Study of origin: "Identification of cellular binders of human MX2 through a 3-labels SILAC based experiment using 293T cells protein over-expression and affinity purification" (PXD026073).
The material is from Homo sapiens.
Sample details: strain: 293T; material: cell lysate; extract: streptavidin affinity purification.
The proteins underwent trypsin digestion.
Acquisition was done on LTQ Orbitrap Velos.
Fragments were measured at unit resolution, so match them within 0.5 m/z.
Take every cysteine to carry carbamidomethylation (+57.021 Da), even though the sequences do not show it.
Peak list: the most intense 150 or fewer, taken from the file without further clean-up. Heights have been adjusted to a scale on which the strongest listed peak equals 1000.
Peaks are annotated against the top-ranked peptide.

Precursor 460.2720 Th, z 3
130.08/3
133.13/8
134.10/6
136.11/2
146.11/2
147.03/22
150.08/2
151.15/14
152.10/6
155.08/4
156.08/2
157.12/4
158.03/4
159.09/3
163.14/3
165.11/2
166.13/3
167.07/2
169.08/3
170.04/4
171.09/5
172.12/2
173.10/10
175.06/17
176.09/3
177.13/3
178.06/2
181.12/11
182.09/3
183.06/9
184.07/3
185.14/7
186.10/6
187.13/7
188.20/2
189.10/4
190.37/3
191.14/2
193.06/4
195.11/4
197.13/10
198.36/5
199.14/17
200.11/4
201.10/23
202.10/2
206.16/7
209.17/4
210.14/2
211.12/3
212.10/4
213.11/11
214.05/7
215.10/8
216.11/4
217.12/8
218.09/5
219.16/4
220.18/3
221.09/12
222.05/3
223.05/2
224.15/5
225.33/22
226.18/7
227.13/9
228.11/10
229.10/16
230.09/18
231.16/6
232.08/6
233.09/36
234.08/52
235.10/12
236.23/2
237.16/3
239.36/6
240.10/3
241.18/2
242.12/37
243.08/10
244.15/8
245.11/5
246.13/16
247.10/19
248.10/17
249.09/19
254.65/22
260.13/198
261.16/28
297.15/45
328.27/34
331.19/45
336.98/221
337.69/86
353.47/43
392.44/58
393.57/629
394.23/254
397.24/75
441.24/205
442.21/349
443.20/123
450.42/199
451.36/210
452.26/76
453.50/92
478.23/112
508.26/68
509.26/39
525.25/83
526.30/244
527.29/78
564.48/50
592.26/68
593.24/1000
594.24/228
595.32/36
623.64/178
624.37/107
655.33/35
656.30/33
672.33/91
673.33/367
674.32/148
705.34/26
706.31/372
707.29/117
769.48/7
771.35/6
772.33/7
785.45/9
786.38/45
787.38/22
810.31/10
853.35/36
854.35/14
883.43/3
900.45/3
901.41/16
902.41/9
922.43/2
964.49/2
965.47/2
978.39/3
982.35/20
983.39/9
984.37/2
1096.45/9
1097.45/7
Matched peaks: 397.24 y3; 526.30 y4; 673.33 y5; 336.98 y5^2; 786.38 y6; 393.57 y6^2; 451.36 y7^2; 525.25 y8^2; 234.08 b2; 331.19 b3; 478.23 b4; 593.24 b5; 297.15 b5^2; 706.31 b6; 853.35 b7; 508.26 y4-H2O; 655.33 y5-H2O; 328.27 y5-H2O^2; 442.21 y7-H2O^2; 527.29 y4 13C; 594.24 b5 13C; 674.32 y5 13C; 707.29 b6 13C; 787.38 y6 13C; 854.35 b7 13C
Possible identities: {"R(+6)APFDLFENK(+4)K(+4)": "99%"}
Modified residues: a heavy SILAC label on R1, a SILAC label on K10 and a SILAC label on K11; Chemical formula: C57[13C]6H89[2H]8N17O17; Calculated mass: 1377.7952 Da